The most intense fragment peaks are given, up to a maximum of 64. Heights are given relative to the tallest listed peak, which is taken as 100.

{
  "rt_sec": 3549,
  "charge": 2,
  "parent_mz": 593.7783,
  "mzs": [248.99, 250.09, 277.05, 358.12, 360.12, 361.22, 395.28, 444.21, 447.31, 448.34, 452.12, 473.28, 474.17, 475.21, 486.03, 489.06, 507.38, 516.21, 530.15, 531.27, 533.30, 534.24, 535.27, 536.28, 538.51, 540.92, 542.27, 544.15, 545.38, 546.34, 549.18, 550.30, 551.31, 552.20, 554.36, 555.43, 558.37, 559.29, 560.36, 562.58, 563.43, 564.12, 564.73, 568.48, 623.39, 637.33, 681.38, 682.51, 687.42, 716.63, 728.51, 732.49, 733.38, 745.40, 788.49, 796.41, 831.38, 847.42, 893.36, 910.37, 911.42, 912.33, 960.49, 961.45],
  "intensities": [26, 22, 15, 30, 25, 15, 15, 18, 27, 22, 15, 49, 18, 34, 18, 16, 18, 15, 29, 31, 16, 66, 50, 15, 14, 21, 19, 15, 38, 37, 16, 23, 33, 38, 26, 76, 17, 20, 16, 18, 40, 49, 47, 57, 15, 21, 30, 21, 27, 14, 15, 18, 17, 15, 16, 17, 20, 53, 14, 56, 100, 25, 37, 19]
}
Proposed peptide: YIDNFSSGQR (probable)
Monoisotopic mass: 1185.5415 Da
Order taken from the database: Y1-I2, D3-N4, G8-R10
Peak annotations:
277.05  b2
360.12  y3
447.31  y4
489.06  b4-NH3
534.24  y5
681.38  y6
893.36  y8-NH3
910.37  y8

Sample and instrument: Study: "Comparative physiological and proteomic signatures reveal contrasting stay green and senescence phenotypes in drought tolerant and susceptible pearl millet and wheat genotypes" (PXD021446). Organisms in this study: Triticum aestivum and [Pennisetum] glaucum subsp. monodii. Sample conditions: extract: total protein, SDS-PAGE pre-fractionated, in-gel tryptic digest. Proteins were cut into peptides with trypsin. Note that the data were acquired on LTQ Orbitrap Elite with CID fragmentation. Low-resolution MS/MS; allow 0.5 m/z on fragment masses.